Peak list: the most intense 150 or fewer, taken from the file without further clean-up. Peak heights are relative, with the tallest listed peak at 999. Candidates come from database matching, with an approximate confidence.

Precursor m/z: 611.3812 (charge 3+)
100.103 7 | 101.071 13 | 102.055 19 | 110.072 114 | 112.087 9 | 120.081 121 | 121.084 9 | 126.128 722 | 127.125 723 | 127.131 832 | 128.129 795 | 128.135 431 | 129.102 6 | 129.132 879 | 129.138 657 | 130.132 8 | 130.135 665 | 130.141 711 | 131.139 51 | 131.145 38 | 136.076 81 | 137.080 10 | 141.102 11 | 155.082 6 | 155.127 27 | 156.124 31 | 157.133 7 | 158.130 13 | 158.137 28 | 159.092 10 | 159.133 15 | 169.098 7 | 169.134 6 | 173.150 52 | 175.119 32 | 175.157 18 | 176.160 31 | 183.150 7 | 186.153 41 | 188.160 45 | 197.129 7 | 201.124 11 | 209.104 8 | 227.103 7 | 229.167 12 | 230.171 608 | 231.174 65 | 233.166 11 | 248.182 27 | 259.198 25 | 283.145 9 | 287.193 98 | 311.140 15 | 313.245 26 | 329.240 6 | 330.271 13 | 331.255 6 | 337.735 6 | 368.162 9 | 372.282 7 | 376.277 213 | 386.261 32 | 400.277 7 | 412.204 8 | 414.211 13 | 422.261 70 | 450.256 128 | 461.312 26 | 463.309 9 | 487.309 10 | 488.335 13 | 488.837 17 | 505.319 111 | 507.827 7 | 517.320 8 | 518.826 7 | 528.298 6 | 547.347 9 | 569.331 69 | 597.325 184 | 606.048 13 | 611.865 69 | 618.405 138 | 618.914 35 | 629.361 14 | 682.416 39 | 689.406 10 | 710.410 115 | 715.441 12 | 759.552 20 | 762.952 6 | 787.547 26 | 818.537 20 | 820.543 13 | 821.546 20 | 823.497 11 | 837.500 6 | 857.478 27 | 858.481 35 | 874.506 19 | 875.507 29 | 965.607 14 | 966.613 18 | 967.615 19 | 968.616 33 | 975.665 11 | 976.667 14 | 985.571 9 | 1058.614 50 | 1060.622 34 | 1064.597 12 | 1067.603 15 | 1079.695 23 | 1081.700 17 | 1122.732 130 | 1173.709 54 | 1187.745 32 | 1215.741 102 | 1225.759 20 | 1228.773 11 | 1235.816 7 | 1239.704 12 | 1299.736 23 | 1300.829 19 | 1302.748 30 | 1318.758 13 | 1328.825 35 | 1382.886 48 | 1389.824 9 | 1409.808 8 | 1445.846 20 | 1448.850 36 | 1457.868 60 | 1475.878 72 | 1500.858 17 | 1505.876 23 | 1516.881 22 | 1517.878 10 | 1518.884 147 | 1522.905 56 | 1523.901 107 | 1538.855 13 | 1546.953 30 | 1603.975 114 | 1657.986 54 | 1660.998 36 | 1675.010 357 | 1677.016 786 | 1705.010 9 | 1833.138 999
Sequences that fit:
* (+229.16)-GYFIFK(+229.16)LEK(+229.16): 0.99
Modifications: a TMT 6/10/11-plex tag on the N-terminus, a TMT 6/10/11-plex tag on K6 and a TMT 6/10/11-plex tag on K9
Elemental formula: C82[13C]12H145N14[15N]3O19
Theoretical neutral mass: 1831.1216 Da
Matched intensity: 65%
Bonds covered: 8 of 8
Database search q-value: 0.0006
Source protein: Serine/threonine-protein phosphatase 4 regulatory subunit 2 (PPP4R2, Q9NY27)
Protein's organism: Homo sapiens
Observed mass: 1831.122 Da
Assignments: 102.055 immonium E, 120.081 immonium F, 121.084 immonium F 13C, 126.128 reporter ion, 127.125 reporter ion, 127.131 reporter ion, 128.129 reporter ion, 128.135 reporter ion, 129.132 reporter ion, 129.138 reporter ion, 130.132 reporter ion, 130.135 reporter ion, 130.141 reporter ion, 131.139 reporter ion, 131.145 reporter ion, 136.076 immonium Y, 137.080 immonium Y 13C, 230.171 cleaved tag, 231.174 cleaved tag 13C, 259.198 a1, 287.193 b1, 376.277 y1, 422.261 a2, 450.256 b2, 487.309 y2-H2O, 488.335 y4++, 505.319 y2, 569.331 a3, 597.325 b3, 618.405 y3, 682.416 a4, 710.410 b4, 857.478 b5, 975.665 y4, 1122.732 y5, 1235.816 y6, 1382.886 y7

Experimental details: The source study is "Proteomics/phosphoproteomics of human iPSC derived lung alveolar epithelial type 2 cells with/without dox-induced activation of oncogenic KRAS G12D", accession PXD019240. Organism of origin: Homo sapiens. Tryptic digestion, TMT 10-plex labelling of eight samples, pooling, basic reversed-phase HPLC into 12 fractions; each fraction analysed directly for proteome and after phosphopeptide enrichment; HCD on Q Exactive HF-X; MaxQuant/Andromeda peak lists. Sample conditions: strain: iPSC line with NKX2-1 GFP and SFTPC tdTomato reporters; material: iPSC-derived alveolar epithelial type 2 cells; genotype: doxycycline-inducible KRAS G12D in AAVS1; extract: whole proteome; tmt mix: doxycycline vs vehicle. Proteins were proteolysed with trypsin. These spectra were measured on Q Exactive HF-X. Fragments with a clear isotope pattern were recalculated as singly charged ions.